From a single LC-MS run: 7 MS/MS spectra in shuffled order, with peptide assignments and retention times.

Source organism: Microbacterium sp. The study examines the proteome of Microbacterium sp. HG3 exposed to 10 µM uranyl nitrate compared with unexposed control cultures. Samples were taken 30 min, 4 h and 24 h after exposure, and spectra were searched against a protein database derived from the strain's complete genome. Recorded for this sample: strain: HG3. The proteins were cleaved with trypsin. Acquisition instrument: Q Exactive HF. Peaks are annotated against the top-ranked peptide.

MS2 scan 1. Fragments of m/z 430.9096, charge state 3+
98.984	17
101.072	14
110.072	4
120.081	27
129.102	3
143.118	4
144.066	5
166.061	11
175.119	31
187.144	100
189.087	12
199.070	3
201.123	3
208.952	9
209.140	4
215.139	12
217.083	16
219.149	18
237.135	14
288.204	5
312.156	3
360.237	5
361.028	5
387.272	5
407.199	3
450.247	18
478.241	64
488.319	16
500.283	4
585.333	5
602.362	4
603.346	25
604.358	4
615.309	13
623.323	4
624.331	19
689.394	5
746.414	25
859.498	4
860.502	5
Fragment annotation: y1 175.12, y2 288.20, y3 387.27, a4 450.25, b4 478.24, y4 488.32, y5-H2O 585.33, y5 603.35
Candidate: RYSAPIDTVIR
Confidence: 0.85
Close rivals: RYSAPIDTVLR - 0.10
Probable co-eluting peptide: TLDTLGSLEGKR [z=3] - b2 215.14, y3 360.24, y5 602.36, y6 689.39, y7 746.41, y8 859.50
Elution time: 36.5 minutes

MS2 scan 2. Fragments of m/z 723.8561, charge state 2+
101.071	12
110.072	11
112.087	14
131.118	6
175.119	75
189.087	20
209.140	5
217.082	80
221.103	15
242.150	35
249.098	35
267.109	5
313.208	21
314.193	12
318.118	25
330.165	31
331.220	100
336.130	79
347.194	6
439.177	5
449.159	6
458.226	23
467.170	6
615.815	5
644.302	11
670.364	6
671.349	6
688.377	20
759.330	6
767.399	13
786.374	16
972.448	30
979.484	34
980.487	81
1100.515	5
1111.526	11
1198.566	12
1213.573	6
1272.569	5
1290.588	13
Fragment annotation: Imm-Q 101.07, Imm-R-NH3 112.09, y1 175.12, a2 189.09, b2 217.08, int(LQ) 242.15, y2-H2O 313.21, y2-NH3 314.19, b3 330.17, y2 331.22, b4 458.23, y9^2+ 615.82, b5 644.30, y5-H2O 670.36, y5-NH3 671.35, y5 688.38, b6 759.33, y6-NH3 786.37, y7-NH3 972.45, y8-NH3 1100.52
Candidate: SELQWDEIDRR
Confidence: 0.99
Close rivals: none close
Elution time: 45.2 minutes

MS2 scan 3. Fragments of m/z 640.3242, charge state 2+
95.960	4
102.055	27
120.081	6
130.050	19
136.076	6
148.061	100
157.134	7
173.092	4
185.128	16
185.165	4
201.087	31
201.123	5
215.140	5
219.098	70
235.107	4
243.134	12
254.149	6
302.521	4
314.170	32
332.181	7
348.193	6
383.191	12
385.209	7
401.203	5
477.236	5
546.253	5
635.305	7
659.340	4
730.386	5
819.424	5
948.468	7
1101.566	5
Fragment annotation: Imm-E 102.06, y1-H2O 130.05, Imm-Y 136.08, y1 148.06, int(LA-CO) 157.13, int(LA) 185.13, y2-H2O 201.09, int(SL) 201.12, int(LE-CO) 215.14, y2 219.10, int(AY) 235.11, int(LE) 243.13, b3-H2O 254.15, y3-H2O 314.17, y3 332.18, int(AYL) 348.19, b4-H2O 383.19, int(AELA) 385.21, b4 401.20, int(LEAY) 477.24, b6 635.31, b8 819.42, b9 948.47
Candidate: ASLEAYLAELAE
Confidence: 0.98
Close rivals: none close
Elution time: 123.0 minutes

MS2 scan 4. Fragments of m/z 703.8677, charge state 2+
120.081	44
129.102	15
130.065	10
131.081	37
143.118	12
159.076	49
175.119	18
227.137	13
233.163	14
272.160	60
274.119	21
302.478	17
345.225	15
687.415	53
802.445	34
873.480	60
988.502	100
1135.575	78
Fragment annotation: Imm-F 120.08, a2 131.08, b2 159.08, y1 175.12, b3 272.16, y3 345.23, y7 687.42, y8 802.45, y9 873.48, y10 988.50, y11 1135.58
Candidate: SALFDADGTALGLR
Confidence: 0.99
Close rivals: none close
Elution time: 79.7 minutes

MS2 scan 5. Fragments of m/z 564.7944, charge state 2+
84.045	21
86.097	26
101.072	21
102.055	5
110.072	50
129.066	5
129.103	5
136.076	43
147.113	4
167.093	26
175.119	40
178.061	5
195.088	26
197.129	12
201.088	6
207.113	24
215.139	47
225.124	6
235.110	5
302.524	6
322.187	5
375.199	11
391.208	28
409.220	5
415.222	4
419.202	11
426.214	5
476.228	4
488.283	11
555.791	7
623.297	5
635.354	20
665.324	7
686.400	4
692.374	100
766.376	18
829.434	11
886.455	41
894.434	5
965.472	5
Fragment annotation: Imm-E-H2O 84.05, Imm-L/I 86.10, a1 102.06, Imm-H 110.07, int(GH-CO) 167.09, y1 175.12, int(GH) 195.09, int(AE) 201.09, a2 215.14, b2-H2O 225.12, y3 375.20, y7^2+ 415.22, b4-H2O 419.20, b5-H2O 476.23, y4 488.28, prec-H2O^2+ 555.79, b6-H2O 623.30, y5 635.35, y6 692.37, y7 829.43, y8 886.46
Candidate: EIGHGFLAER
Confidence: 0.99
Close rivals: none close
Elution time: 32.0 minutes

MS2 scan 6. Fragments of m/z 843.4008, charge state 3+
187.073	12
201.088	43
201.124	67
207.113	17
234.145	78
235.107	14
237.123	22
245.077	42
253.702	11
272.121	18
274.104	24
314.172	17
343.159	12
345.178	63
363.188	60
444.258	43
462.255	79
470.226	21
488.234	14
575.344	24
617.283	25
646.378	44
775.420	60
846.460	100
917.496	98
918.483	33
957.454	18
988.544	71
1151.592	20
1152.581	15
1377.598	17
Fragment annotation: int(DA) 187.07, int(AE) 201.09, b2 201.12, int(YA-CO) 207.11, y2 234.15, int(YA) 235.11, int(DE) 245.08, int(SAD) 274.10, int(EAL) 314.17, int(AAAE) 343.16, y3-H2O 345.18, y3 363.19, y4 462.26, b5-H2O 470.23, b5 488.23, y5 575.34, b6 617.28, y6 646.38, y7 775.42, y8 846.46, y9 917.50, b10-H2O 957.45, y10 988.54, y11 1151.59, b14 1377.60
Candidate: SLTDAETGSISADEYAAAEALVESK
Confidence: 0.99
Close rivals: none close
Elution time: 98.8 minutes

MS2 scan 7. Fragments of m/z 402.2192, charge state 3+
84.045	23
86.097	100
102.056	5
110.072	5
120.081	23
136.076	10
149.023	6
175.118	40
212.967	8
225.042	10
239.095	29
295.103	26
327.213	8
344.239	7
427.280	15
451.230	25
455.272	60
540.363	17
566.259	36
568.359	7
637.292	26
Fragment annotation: Imm-E-H2O 84.05, Imm-L/I 86.10, Imm-E 102.06, Imm-F 120.08, y1 175.12, b3 327.21, a4 427.28, y3 451.23, b4 455.27, a5 540.36, y4 566.26, b5 568.36, y5 637.29
Candidate: RIGQIADFER
Confidence: 0.99
Close rivals: none close
Elution time: 34.0 minutes